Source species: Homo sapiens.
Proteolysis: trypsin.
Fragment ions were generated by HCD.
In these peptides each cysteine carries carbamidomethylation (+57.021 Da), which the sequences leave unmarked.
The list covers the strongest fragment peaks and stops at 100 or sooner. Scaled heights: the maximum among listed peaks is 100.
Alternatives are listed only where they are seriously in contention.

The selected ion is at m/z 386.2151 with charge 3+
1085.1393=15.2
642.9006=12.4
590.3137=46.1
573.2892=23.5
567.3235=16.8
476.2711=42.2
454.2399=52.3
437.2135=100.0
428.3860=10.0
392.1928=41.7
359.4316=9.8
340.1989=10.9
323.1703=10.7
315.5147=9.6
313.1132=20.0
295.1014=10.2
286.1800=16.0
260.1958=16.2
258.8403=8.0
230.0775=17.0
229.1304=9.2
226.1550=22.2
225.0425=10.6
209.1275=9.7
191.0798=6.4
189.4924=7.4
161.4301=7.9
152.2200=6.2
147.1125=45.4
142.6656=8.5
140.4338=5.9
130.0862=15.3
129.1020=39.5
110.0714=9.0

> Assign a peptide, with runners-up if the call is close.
{"KPNNLNDTIK": "confident"}

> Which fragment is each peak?
- y1-H2O, 129.1020
- y1-NH3, 130.0862
- y1, 147.1125
- b2-NH3, 209.1275
- b2, 226.1550
- int ND, 230.0775
- y2, 260.1958
- b3-NH3, 323.1703
- b3, 340.1989
- b4-NH3, 437.2135
- b4, 454.2399
- y4, 476.2711
- b5, 567.3235
- y5-NH3, 573.2892
- y5, 590.3137